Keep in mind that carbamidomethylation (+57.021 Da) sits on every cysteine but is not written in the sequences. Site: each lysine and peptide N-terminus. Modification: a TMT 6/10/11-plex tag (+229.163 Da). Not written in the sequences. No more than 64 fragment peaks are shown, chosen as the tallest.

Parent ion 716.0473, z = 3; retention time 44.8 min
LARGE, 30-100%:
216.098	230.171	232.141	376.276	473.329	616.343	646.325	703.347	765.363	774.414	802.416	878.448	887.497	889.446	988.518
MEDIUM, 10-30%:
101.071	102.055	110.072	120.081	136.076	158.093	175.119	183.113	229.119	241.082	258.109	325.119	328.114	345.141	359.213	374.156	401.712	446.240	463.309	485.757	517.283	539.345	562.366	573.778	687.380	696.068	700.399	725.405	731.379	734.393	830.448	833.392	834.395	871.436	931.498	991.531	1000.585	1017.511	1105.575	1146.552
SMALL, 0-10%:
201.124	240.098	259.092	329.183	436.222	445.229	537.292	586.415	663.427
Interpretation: DTAEGVSQELISAGLVDGR (confident, 99%)
Modified residues: only the fixed ones
Calculated monoisotopic mass: 2145.1116 Da
Precursor error: +3.9 ppm
Explained intensity: 53%
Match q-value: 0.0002
Protein match: Serine/threonine-protein kinase OSR1 (OXSR1, O95747)
Protein's organism: Homo sapiens
Assigned peaks:
101.071,immonium Q
102.055,immonium E
158.093,y1-NH3+
175.119,y1+
183.113,internal IS-H2O
201.124,internal IS
216.098,internal SQ
230.171,tag ion
232.141,y2+
240.098,internal QE-H2O
258.109,internal QE
329.183,internal ISAG
345.141,internal SQE
517.283,b3+
616.343,y6+
646.325,b4+
687.380,y7+
703.347,b5+
774.414,y8+
802.416,b6+
871.436,b7-H2O+
887.497,y9+
889.446,b7+
1000.585,y10+
1017.511,b8+
1146.552,b9+

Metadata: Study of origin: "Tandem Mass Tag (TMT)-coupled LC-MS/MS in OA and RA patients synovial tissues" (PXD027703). Organism of origin: Homo sapiens. Cleavage enzyme: trypsin. Fragmentation by HCD; spectra measured on Q Exactive.